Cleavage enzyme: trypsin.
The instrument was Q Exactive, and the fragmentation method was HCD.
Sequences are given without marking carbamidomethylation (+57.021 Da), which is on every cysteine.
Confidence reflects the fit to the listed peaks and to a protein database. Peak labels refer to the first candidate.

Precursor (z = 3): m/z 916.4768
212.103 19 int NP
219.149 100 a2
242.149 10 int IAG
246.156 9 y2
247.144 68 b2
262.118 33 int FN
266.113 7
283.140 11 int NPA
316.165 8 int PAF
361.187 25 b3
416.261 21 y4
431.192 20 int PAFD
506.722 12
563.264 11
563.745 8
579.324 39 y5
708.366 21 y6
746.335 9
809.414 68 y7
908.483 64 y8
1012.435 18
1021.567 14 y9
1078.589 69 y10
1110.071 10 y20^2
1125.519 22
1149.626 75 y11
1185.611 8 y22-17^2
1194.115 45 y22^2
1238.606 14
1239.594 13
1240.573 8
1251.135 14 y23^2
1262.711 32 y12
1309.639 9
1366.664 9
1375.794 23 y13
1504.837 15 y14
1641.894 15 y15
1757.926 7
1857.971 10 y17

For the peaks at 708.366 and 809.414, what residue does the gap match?
The residue mass of threonine (T) is 101.048, which matches the gap of 101.048.

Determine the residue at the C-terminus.
That is arginine (R).

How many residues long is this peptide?
25 residues in total.

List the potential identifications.
VFNPAFDVTDHELIAGIVTEYGIAR, probability 0.99

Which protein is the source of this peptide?
Methylthioribose-1-phosphate isomerase (mtnA, A0AAQ2UEX2), residues 326 to 350.

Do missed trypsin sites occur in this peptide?
No.

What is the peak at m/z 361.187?
m/z 361.187 corresponds to b3, i.e. the first 3 residues (VFN), charge 1+.